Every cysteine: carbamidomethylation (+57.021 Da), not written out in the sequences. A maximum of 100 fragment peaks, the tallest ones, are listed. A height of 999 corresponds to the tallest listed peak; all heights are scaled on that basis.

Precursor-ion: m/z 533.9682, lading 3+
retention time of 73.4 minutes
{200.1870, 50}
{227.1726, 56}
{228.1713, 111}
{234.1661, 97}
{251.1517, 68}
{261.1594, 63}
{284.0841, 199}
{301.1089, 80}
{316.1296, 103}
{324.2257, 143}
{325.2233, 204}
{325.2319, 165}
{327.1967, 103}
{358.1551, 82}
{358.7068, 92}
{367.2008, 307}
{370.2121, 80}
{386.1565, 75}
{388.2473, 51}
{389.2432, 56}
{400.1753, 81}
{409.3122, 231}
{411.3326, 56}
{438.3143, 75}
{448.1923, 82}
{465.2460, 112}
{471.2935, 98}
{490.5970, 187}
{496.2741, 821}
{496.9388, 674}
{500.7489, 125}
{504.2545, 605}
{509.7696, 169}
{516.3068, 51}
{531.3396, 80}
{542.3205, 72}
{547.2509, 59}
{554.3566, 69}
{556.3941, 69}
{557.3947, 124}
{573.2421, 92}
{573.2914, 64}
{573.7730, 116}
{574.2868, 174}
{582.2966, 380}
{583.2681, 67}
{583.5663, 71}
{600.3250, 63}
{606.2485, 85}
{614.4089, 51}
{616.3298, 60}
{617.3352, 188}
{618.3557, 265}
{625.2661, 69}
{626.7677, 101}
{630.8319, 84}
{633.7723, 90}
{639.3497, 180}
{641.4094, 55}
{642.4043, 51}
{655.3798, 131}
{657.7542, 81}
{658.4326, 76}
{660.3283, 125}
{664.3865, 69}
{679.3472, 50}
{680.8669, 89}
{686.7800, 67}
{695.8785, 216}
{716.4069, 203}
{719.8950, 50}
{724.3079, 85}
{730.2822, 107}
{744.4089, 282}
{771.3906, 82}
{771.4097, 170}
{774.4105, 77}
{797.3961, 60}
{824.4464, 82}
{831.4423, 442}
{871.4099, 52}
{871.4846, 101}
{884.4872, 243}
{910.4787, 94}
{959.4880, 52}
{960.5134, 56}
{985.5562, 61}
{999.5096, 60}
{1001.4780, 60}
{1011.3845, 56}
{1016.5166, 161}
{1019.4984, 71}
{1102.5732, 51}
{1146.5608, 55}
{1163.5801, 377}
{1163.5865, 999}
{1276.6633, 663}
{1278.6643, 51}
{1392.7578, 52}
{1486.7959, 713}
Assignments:
b3 324.23
y6++ 358.71
y3 367.20
internal DVIH 465.25
internal PLLF 471.29
y13+++ 496.27
y4 504.25
y10-H2O++ 573.29
y10-NH3++ 573.77
y10++ 582.30
y5-NH3 600.33
y5 617.34
b6 641.41
y6 716.41
y7 831.44
b8 884.49
y8 959.49
y9 1016.52
y10-NH3 1146.56
y10 1163.59
y11 1276.66
y13 1486.80
Peptide: IPLLFGQDVIHGYK
Confidence: very strong, 99%
Modifications: none
Calculated monoisotopic mass: 1598.8821 Da
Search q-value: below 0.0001
Precursor neutral mass: 1598.883 Da

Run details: Organism(s): Flavobacterium johnsoniae. Experimental condition: medium: CYE medium. The proteins underwent trypsin digestion. The instrument used was timsTOF Pro.